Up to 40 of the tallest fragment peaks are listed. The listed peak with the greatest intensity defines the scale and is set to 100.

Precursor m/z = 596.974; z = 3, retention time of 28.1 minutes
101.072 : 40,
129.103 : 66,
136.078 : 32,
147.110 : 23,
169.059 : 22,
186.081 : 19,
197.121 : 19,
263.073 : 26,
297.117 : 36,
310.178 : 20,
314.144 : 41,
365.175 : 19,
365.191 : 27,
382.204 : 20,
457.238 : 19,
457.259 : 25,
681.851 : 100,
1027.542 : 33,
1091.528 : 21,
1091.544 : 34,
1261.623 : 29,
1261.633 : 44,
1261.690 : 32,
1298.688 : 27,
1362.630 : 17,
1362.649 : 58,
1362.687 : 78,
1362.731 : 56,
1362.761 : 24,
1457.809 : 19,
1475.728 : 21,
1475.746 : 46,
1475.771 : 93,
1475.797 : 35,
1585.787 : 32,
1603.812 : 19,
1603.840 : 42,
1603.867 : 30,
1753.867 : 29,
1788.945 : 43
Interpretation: ANQLTGLMDM[+15.9949]KIFYK, 0.60; else ANQLTGLM[+15.9949]DMKIFYK, 0.35
Protein match: Sortilin-related receptor (SORL1, Q92673)
Taxon: Homo sapiens
Peak labels, assuming the first: [(147.110, "y1"), (310.178, "y2"), (457.238, "y3"), (1261.633, "y10"), (1362.687, "y11"), (681.851, "y11++"), (1475.771, "y12"), (1603.812, "y13"), (186.081, "b2"), (314.144, "b3"), (1091.528, "b10"), (129.103, "y1-H2O"), (1027.542, "y8-CH4SO"), (1298.688, "y11-CH4SO"), (1457.809, "y12-H2O"), (1585.787, "y13-H2O"), (169.059, "b2-NH3"), (297.117, "b3-NH3"), (263.073, "internal DM[+15.9949]"), (101.072, "immonium Q"), (136.078, "immonium Y")]

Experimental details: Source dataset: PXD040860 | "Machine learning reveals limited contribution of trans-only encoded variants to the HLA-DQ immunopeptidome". In terms of species, the sample is from Homo sapiens. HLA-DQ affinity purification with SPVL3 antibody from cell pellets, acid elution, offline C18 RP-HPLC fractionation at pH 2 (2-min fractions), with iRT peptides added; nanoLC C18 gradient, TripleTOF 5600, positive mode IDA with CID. Recorded for this sample: run type: fraction series; strain: IHW09063; material: HLA-homozygous B lymphoblastoid cells; medium: RPMI with 15% fetal bovine serum and sodium pyruvate; extract: HLA-DQ-bound peptides (SPVL3 antibody affinity eluate); fraction: RP-HPLC fraction 25. Enzyme: none (no digestion step). Measurements were performed with TripleTOF 5600 as the instrument.